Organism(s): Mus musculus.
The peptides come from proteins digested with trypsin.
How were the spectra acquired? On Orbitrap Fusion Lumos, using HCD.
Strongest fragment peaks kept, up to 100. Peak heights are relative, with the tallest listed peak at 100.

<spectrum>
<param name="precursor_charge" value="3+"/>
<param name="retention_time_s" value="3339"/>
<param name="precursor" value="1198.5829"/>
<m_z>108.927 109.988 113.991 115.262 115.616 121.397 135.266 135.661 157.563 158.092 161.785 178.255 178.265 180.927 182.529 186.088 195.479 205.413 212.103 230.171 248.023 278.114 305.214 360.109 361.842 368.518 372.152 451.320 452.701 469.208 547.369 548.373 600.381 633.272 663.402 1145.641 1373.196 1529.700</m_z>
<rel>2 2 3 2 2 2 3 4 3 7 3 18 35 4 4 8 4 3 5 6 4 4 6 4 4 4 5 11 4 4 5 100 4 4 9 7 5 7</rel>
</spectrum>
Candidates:
* NAADNFSEPSESSGAITARDEIDAPNASLDPK[TMTpro]	fairly confident
Modifications: a TMTpro tag on K32; Formula: C144[13C]7H238N40[15N]2O59; Calculated mass: 3592.7090 Da; Explained intensity: 52%; From protein: Titin (Ttn, A2ASS6); Location: 26470-26501; Protein's organism: Mus musculus; Observed mass: 3592.727 Da; Order taken from the database: N1-A2, A3-D4, N5-E8, P9-A24, P25-L29
What each peak is: 451.320 -> y1 +K[TMTpro] | 548.373 -> y2 +P | 663.402 -> y3 +D | 1145.641 -> y8 | 1373.196 -> y24^2 | 186.088 -> b2 +NA | 372.152 -> b4 +AD | 158.092 -> a2 | 212.103 -> internal PN | 305.214 -> tag ion